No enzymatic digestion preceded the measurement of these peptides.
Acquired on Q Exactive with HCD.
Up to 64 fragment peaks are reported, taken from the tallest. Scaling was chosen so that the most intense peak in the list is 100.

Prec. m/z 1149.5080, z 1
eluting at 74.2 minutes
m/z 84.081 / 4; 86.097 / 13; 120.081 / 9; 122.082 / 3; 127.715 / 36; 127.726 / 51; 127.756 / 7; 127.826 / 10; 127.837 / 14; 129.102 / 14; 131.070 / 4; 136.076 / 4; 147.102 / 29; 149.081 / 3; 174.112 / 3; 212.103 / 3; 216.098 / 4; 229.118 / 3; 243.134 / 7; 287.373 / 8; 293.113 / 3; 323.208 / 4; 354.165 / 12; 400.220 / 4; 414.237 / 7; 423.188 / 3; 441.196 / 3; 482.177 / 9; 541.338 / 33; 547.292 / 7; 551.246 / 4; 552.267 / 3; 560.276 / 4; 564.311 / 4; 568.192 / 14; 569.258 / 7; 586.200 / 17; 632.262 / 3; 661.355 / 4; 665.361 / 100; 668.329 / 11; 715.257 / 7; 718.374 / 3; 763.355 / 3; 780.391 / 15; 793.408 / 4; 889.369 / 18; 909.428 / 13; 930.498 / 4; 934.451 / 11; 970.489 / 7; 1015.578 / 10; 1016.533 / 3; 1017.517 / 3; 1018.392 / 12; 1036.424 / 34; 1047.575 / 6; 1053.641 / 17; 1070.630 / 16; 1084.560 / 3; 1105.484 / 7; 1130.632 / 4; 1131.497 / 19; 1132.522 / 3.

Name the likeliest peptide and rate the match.
(pyro)-QEEDTFREL
Estimated probability: 99%

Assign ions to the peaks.
y(5) 665.36, p-H2O 1131.50, b(7) 889.37, b(5) 586.20, y(6) 780.39, b(5)-H2O 568.19, y(7) 909.43, imm(L/I) 86.10, b(8) 1018.39, imm(F) 120.08, b(6)-H2O 715.26, y(2)-H2O 243.13, y(4)-NH3 547.29, y(4) 564.31, y(6)-NH3 763.36

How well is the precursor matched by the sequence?
m/z (calc) = 1149.5059; error = +1.9 ppm.

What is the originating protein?
ATPase family AAA domain-containing protein 2 (ATAD2, Q6PL18), residues 981 to 989.

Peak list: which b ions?
b5, b7 and b8.